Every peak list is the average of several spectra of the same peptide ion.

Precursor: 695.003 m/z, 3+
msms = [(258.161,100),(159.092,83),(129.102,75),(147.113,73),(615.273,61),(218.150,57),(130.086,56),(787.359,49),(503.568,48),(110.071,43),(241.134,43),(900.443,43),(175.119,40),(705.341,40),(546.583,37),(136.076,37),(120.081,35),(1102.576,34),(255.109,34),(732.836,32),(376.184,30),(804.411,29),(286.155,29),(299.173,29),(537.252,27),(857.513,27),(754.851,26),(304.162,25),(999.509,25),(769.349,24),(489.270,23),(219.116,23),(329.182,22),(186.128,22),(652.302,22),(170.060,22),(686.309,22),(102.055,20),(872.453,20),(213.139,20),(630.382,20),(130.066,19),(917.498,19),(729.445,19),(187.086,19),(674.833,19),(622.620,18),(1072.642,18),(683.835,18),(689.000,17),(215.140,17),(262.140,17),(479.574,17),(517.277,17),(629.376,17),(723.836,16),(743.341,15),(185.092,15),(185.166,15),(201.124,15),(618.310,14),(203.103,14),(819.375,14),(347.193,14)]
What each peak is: y(1) = 147.113 | y(2) = 218.150 | y(3) = 347.193 | b(5) = 615.273 | b(6) = 686.309 | b(7) = 787.359 | b(8) = 900.443 | b(9) = 999.509 | b(14)^2 = 754.851 | b(15)^2 = 819.375 | y(1)-18 = 129.102 | y(1)-17 = 130.086 | y(2)-17 = 201.124 | y(3)-18 = 329.182 | b(2)-17 = 255.109 | b(7)-18 = 769.349 | a(8) = 872.453 | precursor-18^3 = 689.000 | E immonium = 102.055
Peptide: DRVEDATLVLSVGDEVEAK and a potassium ion in place of a proton (+37.956 Da), position not fixed by the fragments
Conf.: 99%
Also possible: -
Organism: Escherichia coli

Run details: The specimen is from Escherichia coli. Fragmented by HCD.